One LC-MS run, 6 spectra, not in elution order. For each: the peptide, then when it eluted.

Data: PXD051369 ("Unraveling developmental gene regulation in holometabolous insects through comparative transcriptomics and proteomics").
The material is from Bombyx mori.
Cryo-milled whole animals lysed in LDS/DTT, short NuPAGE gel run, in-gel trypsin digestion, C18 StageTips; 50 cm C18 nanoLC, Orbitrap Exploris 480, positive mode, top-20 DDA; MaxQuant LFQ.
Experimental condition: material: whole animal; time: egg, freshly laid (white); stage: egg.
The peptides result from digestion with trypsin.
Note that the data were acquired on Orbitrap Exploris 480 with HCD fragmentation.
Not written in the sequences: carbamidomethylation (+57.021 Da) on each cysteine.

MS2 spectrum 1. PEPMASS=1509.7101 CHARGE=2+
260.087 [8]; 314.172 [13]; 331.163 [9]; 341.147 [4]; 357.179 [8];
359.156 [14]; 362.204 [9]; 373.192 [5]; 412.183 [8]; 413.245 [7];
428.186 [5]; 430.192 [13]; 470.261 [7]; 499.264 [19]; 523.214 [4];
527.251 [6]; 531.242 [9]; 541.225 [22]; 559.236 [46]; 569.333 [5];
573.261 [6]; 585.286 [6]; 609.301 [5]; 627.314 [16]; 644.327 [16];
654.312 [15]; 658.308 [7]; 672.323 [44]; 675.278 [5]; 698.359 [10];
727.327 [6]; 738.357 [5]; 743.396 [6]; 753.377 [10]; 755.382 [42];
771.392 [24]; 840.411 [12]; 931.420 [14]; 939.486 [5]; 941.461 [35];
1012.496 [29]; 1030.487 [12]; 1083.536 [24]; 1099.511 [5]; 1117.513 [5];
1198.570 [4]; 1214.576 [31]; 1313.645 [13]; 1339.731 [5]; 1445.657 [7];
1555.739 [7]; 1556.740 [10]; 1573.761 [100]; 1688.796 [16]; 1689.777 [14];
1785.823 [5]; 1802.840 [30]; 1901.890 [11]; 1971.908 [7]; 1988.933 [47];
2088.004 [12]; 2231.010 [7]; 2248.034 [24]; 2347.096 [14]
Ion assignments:
362.204	y3
499.264	y4
698.359	y6
755.382	y7
941.461	y8
1012.496	y9
1083.536	y10
1214.576	y11
1313.645	y12
1573.761	y14
1688.796	y15
1802.840	y16
1901.890	y17
1988.933	y18
2088.004	y19
2248.034	y20
2347.096	y21
260.087	b3
359.156	b4
430.192	b5
559.236	b6
672.323	b7
771.392	b8
931.420	b9
1030.487	b10
1117.513	b11
1445.657	b14
738.357	y7-NH3
1555.739	y14-H2O
1556.740	y14-NH3
1785.823	y16-NH3
1971.908	y18-NH3
2231.010	y20-NH3
341.147	b4-H2O
412.183	b5-H2O
541.225	b6-H2O
654.312	b7-H2O
753.377	b8-H2O
1099.511	b11-H2O
1198.570	b12-H2O
331.163	a4
531.242	a6
644.327	a7
743.396	a8
314.172	internal AEI
357.179	internal GVAE
373.192	internal IVC
Candidates, best first:
1. SDGVAEIVCVSVNDPYVMAAWGAQHNTK	99%
Retention time: 107.8 min

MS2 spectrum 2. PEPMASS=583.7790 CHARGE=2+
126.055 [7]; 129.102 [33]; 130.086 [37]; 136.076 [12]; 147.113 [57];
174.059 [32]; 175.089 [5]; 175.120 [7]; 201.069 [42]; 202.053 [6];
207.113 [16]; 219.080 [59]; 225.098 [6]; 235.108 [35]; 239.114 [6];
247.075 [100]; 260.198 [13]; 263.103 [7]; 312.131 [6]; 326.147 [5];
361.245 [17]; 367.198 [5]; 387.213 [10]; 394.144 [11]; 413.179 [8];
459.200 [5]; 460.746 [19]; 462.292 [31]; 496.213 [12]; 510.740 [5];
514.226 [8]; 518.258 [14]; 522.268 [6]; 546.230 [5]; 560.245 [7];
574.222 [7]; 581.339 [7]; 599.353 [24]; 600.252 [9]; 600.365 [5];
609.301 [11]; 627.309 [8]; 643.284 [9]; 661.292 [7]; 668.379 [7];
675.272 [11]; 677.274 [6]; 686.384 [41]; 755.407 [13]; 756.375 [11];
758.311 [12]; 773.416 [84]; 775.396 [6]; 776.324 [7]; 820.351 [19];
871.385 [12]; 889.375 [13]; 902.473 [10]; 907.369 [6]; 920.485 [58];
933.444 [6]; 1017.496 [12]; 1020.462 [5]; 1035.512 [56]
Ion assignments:
147.113	y1
260.198	y2
361.245	y3
462.292	y4
599.353	y5
686.384	y6
773.416	y7
387.213	y7²⁺
920.485	y8
460.746	y8²⁺
1035.512	y9
518.258	y9²⁺
247.075	b2
394.144	b3
907.369	b8
129.102	y1-H2O
130.086	y1-NH3
581.339	y5-H2O
668.379	y6-H2O
755.407	y7-H2O
902.473	y8-H2O
1017.496	y9-H2O
219.080	a2
207.113	internal FS-CO
225.098	internal SH
235.108	internal FS
239.114	internal HT
263.103	internal DF
312.131	internal SSH
326.147	internal SHT
413.179	internal SSHT
459.200	internal FSSH
Candidates, best first:
1. MDFSSHTTLK	99%
Retention time: 49.2 min

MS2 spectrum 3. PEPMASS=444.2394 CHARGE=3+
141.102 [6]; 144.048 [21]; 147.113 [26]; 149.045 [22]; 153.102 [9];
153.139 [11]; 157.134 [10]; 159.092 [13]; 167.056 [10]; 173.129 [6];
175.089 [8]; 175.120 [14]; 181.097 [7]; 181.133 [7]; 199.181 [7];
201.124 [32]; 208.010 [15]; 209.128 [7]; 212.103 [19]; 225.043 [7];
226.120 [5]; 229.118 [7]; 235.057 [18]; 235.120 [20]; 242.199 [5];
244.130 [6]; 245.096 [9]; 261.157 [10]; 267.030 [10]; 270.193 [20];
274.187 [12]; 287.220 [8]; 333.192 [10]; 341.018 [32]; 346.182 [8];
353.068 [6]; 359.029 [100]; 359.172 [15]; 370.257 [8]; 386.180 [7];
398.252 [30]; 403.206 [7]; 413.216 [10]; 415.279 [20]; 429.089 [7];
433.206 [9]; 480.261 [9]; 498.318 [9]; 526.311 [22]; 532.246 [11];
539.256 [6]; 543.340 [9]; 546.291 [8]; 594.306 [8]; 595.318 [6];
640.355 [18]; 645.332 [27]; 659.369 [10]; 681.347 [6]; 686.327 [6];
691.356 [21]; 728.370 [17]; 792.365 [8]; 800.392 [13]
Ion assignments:
147.113	y1
333.192	y2
480.261	y3
594.306	y4
691.356	y5
346.182	y5²⁺
403.206	y6²⁺
270.193	b2
398.252	b3
526.311	b4
640.355	b5
242.199	a2
370.257	a3
498.318	a4
359.172	internal PNF
159.092	W immonium
Candidates, best first:
1. RLQQNPNFWK	99%
Retention time: 53.7 min

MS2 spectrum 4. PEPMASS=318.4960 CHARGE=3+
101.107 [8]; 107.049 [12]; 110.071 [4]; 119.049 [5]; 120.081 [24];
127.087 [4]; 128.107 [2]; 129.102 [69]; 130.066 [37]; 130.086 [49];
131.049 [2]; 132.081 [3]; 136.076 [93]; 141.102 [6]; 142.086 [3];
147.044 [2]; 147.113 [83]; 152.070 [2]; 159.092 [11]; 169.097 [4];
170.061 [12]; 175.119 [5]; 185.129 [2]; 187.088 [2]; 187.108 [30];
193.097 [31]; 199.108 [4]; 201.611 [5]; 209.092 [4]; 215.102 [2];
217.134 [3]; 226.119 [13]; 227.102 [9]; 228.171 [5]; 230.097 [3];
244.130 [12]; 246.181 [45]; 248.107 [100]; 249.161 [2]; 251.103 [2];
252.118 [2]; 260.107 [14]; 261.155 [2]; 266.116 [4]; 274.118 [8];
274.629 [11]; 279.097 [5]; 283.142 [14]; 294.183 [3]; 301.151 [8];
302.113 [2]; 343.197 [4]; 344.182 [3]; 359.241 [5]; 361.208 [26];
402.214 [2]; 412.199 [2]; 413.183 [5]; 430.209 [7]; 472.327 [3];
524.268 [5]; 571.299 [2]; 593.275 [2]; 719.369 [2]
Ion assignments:
147.113	y1
246.181	y2
361.208	y3
524.268	y4
244.130	b2
430.209	b3
593.275	b4
129.102	y1-H2O
130.086	y1-NH3
228.171	y2-H2O
343.197	y3-H2O
344.182	y3-NH3
226.119	b2-H2O
227.102	b2-NH3
412.199	b3-H2O
413.183	b3-NH3
101.107	a1
402.214	a3
187.108	internal DV-CO
215.102	internal DV
251.103	internal YD-CO
274.118	internal DW-CO
279.097	internal YD
302.113	internal DW
136.076	Y immonium
159.092	W immonium
Candidates, best first:
1. KDWYDVK	99%
Retention time: 48.5 min

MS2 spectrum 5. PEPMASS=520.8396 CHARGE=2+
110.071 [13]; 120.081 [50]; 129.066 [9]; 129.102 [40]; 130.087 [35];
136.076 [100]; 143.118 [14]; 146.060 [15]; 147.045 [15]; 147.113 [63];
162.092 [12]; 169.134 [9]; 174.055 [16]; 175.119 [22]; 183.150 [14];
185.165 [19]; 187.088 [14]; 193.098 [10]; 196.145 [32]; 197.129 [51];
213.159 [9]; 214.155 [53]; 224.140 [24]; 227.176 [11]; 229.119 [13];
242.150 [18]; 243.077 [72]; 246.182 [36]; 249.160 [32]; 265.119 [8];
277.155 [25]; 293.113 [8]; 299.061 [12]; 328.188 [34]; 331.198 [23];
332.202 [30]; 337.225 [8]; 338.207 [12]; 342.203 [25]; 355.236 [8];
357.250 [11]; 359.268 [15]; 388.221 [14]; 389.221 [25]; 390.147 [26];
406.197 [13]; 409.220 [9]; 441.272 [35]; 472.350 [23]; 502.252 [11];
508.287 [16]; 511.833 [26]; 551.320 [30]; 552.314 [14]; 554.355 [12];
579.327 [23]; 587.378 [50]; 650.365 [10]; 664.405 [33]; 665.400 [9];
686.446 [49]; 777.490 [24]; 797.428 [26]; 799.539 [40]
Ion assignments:
147.113	y1
246.182	y2
359.268	y3
472.350	y4
587.378	y5
686.446	y6
242.150	b2
355.236	b3
129.102	y1-H2O
130.087	y1-NH3
224.140	b2-H2O
337.225	b3-H2O
338.207	b3-NH3
551.320	b5-H2O
664.405	b6-H2O
777.490	b7-H2O
214.155	a2
511.833	precursor-H2O²⁺
328.188	internal LVD
342.203	internal DLL
441.272	internal LLVD
Candidates, best first:
1. QLLVDLLVK	99%
Retention time: 108.3 min

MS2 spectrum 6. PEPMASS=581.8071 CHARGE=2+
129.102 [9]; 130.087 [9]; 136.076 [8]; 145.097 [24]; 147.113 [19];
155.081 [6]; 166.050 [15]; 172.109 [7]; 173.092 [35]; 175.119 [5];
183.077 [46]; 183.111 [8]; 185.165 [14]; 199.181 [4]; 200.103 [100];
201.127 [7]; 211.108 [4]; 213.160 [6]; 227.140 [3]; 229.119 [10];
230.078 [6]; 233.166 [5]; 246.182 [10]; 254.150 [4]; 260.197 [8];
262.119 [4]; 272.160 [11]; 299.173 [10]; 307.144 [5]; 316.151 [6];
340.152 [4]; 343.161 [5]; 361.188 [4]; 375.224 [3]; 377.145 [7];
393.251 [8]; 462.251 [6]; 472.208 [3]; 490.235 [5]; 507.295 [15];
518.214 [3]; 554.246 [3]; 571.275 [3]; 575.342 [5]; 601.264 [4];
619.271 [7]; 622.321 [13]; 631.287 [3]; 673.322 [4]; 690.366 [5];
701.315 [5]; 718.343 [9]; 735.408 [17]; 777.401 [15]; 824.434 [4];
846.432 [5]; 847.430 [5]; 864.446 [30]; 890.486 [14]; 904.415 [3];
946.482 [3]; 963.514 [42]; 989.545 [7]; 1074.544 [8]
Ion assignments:
147.113	y1
246.182	y2
393.251	y3
507.295	y4
622.321	y5
735.408	y6
864.446	y7
963.514	y8
200.103	b2
299.173	b3
129.102	y1-H2O
130.087	y1-NH3
846.432	y7-H2O
847.430	y7-NH3
946.482	y8-NH3
1074.544	y9-NH3
183.077	b2-NH3
172.109	a2
211.108	internal VE-H2O
229.119	internal VE
230.078	internal DN
262.119	internal NF
343.161	internal LDN
361.188	internal NFV
377.145	internal DNF
472.208	internal ELDN
Candidates, best first:
1. AQVELDNFVK	99%
Probable co-eluting peptide: TAVLSDISDIK (2+), giving b2 173.092, y2 260.197, b3 272.160, y3 375.224, y5 575.342, y6 690.366, y7 777.401, y8 890.486
Retention time: 78.6 min